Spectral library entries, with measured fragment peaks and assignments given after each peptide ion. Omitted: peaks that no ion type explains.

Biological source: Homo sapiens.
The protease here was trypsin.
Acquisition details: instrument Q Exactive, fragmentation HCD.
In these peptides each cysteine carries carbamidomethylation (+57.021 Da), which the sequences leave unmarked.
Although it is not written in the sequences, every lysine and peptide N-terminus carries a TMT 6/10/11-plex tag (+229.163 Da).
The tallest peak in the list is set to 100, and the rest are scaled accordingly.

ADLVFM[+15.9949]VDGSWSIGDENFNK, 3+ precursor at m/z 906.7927
120.0810:26 "Imm-F";159.0917:44 "Imm-W";173.1284:10 "SI-CO internal";201.1233:6 "SI internal"
230.1702:97 "intact tag";274.1187:5 "SW internal";301.2070:10 "b1";376.2759:50 "y1"
416.2343:67 "b2";473.2925:8 "y2-NH3";490.3190:61 "y2";529.3188:69 "b3"
600.3922:10 "a4";628.3871:100 "b4";637.3876:35 "y3";751.4302:39 "y4"
775.4551:40 "b5";862.4644:11 "y5-H2O";880.4739:28 "y5";995.5007:14 "y6"
1035.4926:11 "y7-NH3";1052.5214:82 "y7";1072.5890:16 "b8-CH4SO";1129.6050:6 "b9-CH4SO"
1165.6040:18 "y8";1216.6389:18 "b10-CH4SO";1252.6392:21 "y9"
Chance of being right: 90%

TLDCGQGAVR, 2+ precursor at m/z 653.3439
157.1084:4 "y1-H2O";158.0924:10 "y1-NH3";175.1190:82 "y1";186.0875:5 "GQ internal"
230.1702:89 "intact tag";257.1601:24 "y2-NH3";303.2237:17 "a1";331.2182:36 "b1"
385.2185:7 "y4-NH3";444.3032:6 "b2";559.3289:62 "b3";587.3259:6 "y6"
719.3616:10 "b4";747.3576:100 "y7";776.3813:22 "b5";862.3850:10 "y8"
961.4632:22 "b7";975.4660:24 "y9";1004.5037:9 "a8";1032.5023:36 "b8"
Chance of being right: 99%